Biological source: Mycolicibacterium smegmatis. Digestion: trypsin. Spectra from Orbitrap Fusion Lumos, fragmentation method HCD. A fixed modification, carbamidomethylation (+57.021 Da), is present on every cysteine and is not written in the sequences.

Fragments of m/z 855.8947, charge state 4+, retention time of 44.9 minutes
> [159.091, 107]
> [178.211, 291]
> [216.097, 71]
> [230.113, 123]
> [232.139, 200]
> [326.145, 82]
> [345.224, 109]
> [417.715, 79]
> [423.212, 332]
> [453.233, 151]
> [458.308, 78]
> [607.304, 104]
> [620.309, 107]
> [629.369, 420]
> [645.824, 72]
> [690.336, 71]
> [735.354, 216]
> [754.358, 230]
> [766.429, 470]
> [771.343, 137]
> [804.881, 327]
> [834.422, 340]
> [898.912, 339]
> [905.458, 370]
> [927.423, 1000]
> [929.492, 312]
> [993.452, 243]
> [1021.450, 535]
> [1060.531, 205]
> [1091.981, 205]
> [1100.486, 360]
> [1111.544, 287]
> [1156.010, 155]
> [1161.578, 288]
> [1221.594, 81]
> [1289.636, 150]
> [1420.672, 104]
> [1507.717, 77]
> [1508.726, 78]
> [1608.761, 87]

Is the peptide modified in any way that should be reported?
Negative.

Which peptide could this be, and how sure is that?
WVHPSQVASTQGTGMGGMTSMQTMYHGNLLGR (near certain)

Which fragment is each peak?
159.091 = Imm-W; 216.097 = int(SQ); 230.113 = int(TQ); 232.139 = y2; 345.224 = y3; 417.715 = b7++; 423.212 = b3; 453.233 = b8++; 458.308 = y4; 629.369 = y6; 690.336 = b13++; 735.354 = b6; 754.358 = y13++; 766.429 = y7; 804.881 = y14++; 834.422 = b7; 898.912 = y16++; 905.458 = b8; 927.423 = y17++; 929.492 = y8; 1021.450 = y19++; 1060.531 = y9; 1091.981 = y21-NH3++; 1100.486 = y21++; 1156.010 = y22-NH3++; 1161.578 = y10; 1221.594 = b11; 1289.636 = y11; 1420.672 = y12; 1507.717 = y13; 1508.726 = y13 isotope; 1608.761 = y14

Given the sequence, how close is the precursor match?
The error is -3.9 ppm relative to the theoretical m/z of 855.8981.

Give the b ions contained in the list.
b3, b6, b7, b8, b11 and b13.

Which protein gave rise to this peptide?
Fatty acid synthase (MSMEI_4637, I7GCU8), residues 2672 to 2703.